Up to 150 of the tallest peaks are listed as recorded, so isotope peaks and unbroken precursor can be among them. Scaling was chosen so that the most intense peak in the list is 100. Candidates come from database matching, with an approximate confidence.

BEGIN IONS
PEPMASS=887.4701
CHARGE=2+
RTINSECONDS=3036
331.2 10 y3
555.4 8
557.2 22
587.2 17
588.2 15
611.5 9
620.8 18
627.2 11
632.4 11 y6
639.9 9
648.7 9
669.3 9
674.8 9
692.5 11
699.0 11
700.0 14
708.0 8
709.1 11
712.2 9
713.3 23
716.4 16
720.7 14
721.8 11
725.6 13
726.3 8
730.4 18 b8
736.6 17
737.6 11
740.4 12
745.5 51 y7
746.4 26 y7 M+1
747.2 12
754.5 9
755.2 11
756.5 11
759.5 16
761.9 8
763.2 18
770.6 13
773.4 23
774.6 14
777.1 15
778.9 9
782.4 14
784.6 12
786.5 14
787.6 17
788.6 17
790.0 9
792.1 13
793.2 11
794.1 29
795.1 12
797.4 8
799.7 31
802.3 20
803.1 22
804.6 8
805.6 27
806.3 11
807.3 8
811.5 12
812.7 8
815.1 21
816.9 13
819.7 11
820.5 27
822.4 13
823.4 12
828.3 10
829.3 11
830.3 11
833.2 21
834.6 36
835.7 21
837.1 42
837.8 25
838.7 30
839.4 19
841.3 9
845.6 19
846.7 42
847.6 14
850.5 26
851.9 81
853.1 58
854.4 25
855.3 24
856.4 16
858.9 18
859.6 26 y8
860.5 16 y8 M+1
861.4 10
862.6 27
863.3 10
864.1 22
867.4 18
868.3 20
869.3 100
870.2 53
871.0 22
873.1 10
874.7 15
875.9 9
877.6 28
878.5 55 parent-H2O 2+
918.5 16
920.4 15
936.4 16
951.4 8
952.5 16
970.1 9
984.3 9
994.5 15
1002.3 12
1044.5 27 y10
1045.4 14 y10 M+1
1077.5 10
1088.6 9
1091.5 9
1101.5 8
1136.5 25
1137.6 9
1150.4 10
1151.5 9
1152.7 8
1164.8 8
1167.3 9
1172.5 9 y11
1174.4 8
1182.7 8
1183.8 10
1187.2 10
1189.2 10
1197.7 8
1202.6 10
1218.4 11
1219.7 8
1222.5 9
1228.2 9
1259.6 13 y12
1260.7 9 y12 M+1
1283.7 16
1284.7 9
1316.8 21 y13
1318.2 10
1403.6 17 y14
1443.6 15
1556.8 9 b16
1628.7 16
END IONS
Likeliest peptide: VALSSGSQGQNLDSVLAK (very strong, 99%)
Molecular formula: C74H128N22O28; Precursor error: -0.7 ppm; Explained intensity: 13%; Neutral mass: 1772.926 Da; Residues whose order the peaks leave open: V1-S4, G9-Q10, D13-V15, A17-K18

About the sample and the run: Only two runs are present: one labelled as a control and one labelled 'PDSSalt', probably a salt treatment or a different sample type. Digestion protease: trypsin. Peptide fragmentation: CID. Expect fragment mass errors of up to 0.5 m/z.